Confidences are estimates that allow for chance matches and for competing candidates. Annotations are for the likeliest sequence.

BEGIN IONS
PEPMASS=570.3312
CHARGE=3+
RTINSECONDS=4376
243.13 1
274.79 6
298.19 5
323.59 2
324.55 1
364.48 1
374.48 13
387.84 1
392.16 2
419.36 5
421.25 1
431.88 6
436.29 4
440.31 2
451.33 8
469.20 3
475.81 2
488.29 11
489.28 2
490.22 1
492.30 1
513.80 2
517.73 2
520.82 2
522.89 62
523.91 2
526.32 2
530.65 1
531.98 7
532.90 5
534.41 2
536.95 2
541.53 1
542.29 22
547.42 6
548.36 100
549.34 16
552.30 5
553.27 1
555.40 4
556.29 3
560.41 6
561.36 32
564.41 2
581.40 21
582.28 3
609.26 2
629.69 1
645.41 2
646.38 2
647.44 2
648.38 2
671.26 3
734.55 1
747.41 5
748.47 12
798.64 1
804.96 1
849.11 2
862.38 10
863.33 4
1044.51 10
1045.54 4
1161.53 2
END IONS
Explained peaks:
451.33	y1+
548.36	y2+
274.79	y2++
436.29	b1+
747.41	b4+
374.48	b4++
862.38	b5+
431.88	b5++
488.29	b6++
1161.53	b8+
581.40	b8++
1044.51	b7-H2O+
522.89	b7-H2O++
564.41	p-H2O+++
549.34	y2+ M+1
863.33	b5+ M+1
1045.54	b7-H2O+ M+1
Best hit: (tmtpro)-MPDVDISVPK(tmtpro) (0.99)
PTMs: a TMTpro tag on the N-terminus and a TMTpro tag on K10 | Molecular formula: C64[13C]14H131N13[15N]4O22S | Theoretical neutral mass: 1707.9726 Da | Cleavages seen: 6 of 9 | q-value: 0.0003 | Protein: Neuroblast differentiation-associated protein AHNAK (AHNAK, Q09666) | Measured neutral mass: 1707.972 Da | Residues whose order the peaks leave open: P2-V4, S7-V8

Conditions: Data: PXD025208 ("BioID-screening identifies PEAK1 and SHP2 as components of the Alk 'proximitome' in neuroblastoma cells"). Species: Homo sapiens. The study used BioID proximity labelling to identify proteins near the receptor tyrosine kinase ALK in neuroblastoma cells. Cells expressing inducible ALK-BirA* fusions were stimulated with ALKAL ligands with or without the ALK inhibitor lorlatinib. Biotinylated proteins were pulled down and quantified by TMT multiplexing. Conditions of this sample: strain: neuroblastoma cell line expressing inducible ALK-BirA*; material: cells; extract: streptavidin pull-down of biotinylated proteins. The protease here was trypsin. Peptides were fragmented with CID and the spectra were recorded on Orbitrap Fusion Lumos. Low-resolution MS/MS; allow 0.5 m/z on fragment masses.